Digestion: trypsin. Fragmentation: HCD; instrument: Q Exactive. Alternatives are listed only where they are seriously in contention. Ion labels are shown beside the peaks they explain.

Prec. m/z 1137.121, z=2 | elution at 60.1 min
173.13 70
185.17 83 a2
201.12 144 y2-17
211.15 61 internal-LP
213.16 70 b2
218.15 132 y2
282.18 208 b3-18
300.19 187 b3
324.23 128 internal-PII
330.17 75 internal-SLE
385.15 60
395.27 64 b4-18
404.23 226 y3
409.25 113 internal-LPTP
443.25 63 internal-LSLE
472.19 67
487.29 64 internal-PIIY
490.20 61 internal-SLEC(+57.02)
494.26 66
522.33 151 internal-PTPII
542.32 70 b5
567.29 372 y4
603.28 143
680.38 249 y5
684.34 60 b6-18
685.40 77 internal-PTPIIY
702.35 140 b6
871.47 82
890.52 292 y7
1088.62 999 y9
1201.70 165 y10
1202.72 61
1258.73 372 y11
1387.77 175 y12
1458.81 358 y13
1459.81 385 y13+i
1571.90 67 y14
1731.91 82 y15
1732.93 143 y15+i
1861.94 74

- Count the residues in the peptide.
  20 amino acid residues.

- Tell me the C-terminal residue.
  Lysine [K].

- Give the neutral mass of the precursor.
  In daltons, 2272.227, from (m/z − 1.00728) × 2.

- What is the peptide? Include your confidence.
  VLSLEC(+57.02)IAEGLPTPIIYWAK (confident, 99%)